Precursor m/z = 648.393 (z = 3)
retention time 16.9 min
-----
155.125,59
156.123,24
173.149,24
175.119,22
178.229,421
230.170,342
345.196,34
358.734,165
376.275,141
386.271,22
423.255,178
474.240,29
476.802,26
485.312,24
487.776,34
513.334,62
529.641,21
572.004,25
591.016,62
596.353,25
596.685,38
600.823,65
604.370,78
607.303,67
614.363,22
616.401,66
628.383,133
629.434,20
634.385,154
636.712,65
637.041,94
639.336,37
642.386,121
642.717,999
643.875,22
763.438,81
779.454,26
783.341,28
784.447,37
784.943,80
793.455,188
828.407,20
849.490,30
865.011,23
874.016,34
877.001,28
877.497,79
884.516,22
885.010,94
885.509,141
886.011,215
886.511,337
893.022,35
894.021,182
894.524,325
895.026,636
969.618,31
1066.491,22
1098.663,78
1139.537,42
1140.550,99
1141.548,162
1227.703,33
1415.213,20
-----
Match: (+229.16)-RK(+229.16)PEEESPRK(+229.16) 0.99
Elemental formula: C76[13C]12H150N21[15N]3O24 | Monoisotopic mass: 1942.1568 Da | Matched intensity: 35% | Cleavages seen: 7 of 9 | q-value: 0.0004 | Protein's organism: Rattus norvegicus | Order not shown by the fragments: P3-E4, P8-R9
Identified fragments: parent-NH3+++ at 642.717; whole tag at 230.170; y5++ at 423.255; y4++ at 358.734; y1 at 376.275; parent-H2O+++ at 642.386; b5 at 1098.663; y8++ at 600.823; b9++ at 784.447; y6++ at 487.776; b6 at 1227.703; b4 at 969.618; b4-NH3++ at 476.802; y9++ at 779.454; b4++ at 485.312; b6++ at 614.363; b1 at 386.271; y3 at 629.434

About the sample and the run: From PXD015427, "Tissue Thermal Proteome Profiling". The origin of the sample is Rattus norvegicus. The proteins were cleaved with trypsin. Spectra from Q Exactive, fragmentation method HCD.